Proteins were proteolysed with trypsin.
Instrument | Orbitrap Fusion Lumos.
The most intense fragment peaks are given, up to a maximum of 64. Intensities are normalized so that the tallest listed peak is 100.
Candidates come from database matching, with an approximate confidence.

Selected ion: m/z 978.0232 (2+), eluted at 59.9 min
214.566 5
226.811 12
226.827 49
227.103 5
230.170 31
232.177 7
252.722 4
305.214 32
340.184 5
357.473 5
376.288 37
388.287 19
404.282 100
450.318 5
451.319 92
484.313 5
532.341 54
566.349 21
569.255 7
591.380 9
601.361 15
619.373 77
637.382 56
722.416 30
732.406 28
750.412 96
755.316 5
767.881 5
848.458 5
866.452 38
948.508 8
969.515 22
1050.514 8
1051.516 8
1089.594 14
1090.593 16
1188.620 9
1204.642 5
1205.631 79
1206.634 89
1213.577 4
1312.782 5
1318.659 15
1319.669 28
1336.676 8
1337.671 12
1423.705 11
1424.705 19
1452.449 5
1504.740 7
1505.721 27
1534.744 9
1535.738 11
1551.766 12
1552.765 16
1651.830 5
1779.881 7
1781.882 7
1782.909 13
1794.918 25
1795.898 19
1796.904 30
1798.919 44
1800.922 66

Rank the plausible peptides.
* [+304.2071]-VQSMPEINDADK[+304.2071] (prob. 0.99)

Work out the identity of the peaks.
[(451.319, "y(1)"), (566.349, "y(2)"), (637.382, "y(3)"), (866.452, "y(5)"), (1205.631, "y(8)"), (1336.676, "y(9)"), (1423.705, "y(10)"), (1551.766, "y(11)"), (404.282, "b(1)"), (532.341, "b(2)"), (619.373, "b(3)"), (750.412, "b(4)"), (1089.594, "b(7)"), (1318.659, "b(9)"), (1504.740, "b(11)"), (1534.744, "y(11)-NH3"), (767.881, "y(11)-NH3^2"), (601.361, "b(3)-H2O"), (732.406, "b(4)-H2O"), (376.288, "a(1)"), (591.380, "a(3)"), (722.416, "a(4)"), (969.515, "precursor-NH3^2"), (227.103, "int. PE"), (340.184, "int. PEI"), (569.255, "int. PEIND"), (305.214, "cleaved tag"), (1090.593, "b(7) iso1"), (1206.634, "y(8) iso1"), (1337.671, "y(9) iso1"), (1424.705, "y(10) iso1"), (1535.738, "y(11)-NH3 iso1"), (1552.765, "y(11) iso1")]

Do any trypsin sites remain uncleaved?
Missed cleavages: none.

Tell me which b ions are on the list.
b1, b2, b3, b4, b7, b9 and b11.

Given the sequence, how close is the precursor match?
The error is -0.4 ppm relative to the theoretical m/z of 978.0236.